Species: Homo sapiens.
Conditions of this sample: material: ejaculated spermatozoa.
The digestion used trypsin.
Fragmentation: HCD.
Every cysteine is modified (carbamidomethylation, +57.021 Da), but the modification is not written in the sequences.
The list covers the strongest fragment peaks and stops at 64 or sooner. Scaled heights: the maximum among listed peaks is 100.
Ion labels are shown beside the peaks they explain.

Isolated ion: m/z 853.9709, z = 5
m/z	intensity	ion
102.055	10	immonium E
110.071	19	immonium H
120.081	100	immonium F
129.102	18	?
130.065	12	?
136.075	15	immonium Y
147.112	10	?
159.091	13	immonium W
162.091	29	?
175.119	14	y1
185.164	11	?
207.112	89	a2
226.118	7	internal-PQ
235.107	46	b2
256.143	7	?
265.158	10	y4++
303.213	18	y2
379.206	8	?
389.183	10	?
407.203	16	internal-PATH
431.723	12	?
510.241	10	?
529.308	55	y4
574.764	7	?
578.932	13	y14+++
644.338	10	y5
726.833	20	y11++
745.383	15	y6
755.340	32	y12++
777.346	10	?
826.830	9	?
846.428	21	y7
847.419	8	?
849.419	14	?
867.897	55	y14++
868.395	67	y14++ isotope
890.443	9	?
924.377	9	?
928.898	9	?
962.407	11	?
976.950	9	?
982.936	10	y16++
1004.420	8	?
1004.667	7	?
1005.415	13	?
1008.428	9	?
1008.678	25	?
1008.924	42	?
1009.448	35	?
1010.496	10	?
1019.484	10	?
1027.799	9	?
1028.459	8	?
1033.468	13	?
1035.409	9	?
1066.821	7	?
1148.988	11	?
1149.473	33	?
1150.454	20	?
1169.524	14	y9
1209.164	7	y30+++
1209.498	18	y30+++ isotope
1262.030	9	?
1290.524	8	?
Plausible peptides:
1. FSPATHPSEGLEENYCRNPDN[Deamidated]DPQGPWCYTTDPEKR, probability 0.40
2. FSPATHPSEGLEENYCRNPDNDPQ[Deamidated]GPWCYTTDPEKR, probability 0.15
3. FSPATHPSEGLEEN[Deamidated]YCRNPDNDPQGPWCYTTDPEKR, probability 0.15
4. FSPATHPSEGLEENYCRN[Deamidated]PDNDPQGPWCYTTDPEKR, probability 0.15
The fragments leave the site open.
Neutral mass: 4264.818 Da